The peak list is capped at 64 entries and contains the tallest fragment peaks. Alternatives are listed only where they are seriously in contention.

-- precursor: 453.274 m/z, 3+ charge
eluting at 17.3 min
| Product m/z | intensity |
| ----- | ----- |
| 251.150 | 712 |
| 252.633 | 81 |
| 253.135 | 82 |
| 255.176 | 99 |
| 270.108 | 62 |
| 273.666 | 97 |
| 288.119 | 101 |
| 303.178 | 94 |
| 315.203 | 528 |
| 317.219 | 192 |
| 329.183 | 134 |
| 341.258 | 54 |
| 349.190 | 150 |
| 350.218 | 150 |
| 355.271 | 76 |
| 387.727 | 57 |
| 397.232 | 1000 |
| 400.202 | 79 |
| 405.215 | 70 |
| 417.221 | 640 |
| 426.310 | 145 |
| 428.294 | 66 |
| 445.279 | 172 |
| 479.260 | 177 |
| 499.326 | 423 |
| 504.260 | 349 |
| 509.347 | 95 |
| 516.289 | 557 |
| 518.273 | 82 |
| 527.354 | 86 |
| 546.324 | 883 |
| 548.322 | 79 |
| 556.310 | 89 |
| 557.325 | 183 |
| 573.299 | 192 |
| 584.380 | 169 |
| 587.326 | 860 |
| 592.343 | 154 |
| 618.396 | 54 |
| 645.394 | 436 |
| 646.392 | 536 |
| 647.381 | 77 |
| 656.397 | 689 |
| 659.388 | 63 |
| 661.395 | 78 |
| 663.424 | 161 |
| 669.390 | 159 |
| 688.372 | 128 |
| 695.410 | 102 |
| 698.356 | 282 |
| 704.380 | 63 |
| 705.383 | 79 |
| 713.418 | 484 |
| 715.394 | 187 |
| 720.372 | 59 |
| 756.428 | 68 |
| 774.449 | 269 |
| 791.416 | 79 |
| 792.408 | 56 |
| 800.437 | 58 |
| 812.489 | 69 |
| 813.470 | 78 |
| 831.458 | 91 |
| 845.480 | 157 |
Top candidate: KLLATGEVTQVAK (confidence 0.99)
PTMs: none
Formula: C60H108N16O19
Organism: Myxococcus xanthus
Stretches of unproven order: K1-L3, V11-K13
Annotated peaks: 317.219 -> y(3), 445.279 -> y(4), 546.324 -> y(5), 273.666 -> y(5)^2+, 645.394 -> y(6), 387.727 -> y(7)^2+, 831.458 -> y(8), 355.271 -> b(3), 426.310 -> b(4), 527.354 -> b(5), 584.380 -> b(6), 713.418 -> b(7), 812.489 -> b(8), 756.428 -> y(7)-H2O, 509.347 -> b(5)-H2O, 255.176 -> b(5)-H2O^2+, 695.410 -> b(7)-H2O, 270.108 -> int TGE-H2O, 288.119 -> int TGE, 329.183 -> int VTQ
Probable second peptide in the scan: KLVTGFQAVNQR (3+, m/z 454.26): 303.178 -> y(2), 341.258 -> b(3), 417.221 -> y(3), 499.326 -> b(5), 516.289 -> y(4), 587.326 -> y(5), 646.392 -> b(6), 774.449 -> b(7)

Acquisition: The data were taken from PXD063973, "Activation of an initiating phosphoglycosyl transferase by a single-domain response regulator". The specimen is from Myxococcus xanthus DK 1622. Conditions of this sample: strain: DK1622 background; material: cells. Enzyme: trypsin. Fragment spectra were generated by HCD and measured on Orbitrap Exploris 480.